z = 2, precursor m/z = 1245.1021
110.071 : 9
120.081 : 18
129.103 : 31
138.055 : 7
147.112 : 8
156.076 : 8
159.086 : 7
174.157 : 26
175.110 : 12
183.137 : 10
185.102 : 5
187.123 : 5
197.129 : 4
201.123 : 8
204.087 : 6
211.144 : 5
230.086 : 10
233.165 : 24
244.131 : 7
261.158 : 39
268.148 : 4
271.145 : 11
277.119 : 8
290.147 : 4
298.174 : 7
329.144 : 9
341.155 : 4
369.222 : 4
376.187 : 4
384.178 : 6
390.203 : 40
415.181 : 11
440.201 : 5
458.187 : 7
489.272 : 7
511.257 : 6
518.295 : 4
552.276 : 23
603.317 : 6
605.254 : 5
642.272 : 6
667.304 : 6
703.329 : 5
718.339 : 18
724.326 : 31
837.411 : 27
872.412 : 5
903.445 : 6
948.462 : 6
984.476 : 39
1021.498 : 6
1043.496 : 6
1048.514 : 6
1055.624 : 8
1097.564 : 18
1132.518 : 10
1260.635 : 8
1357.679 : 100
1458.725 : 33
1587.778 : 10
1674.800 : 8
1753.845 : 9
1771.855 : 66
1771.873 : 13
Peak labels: 290.147 (y2), 552.276 (y4), 667.304 (y5), 724.326 (y6), 837.411 (y7), 984.476 (y8), 1097.564 (y9), 1260.635 (y10), 1357.679 (y11), 1458.725 (y12), 1587.778 (y13), 1674.800 (y14), 1771.855 (y15), 261.158 (b2), 390.203 (b3), 489.272 (b4), 603.317 (b6), 718.339 (b7), 1132.518 (b11), 1753.845 (y15-H2O), 233.165 (a2), 277.119 (internal FE), 329.144 (internal VGGD), 376.187 (internal FEV), 415.181 (internal PSET), 120.081 (F immonium)
Putative IDs:
1) LFEVGGDPSETPYLFLGDYVDR (confident, 99%)
Modified residues: none
Precursor mass error: +3.9 ppm
Intensity explained: 66%
Cleavages seen: 17 of 21
Measured neutral mass: 2488.190 Da
Order taken from the database: L1-F2, Y19-V20, D21-R22

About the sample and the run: Proteolysis: trypsin.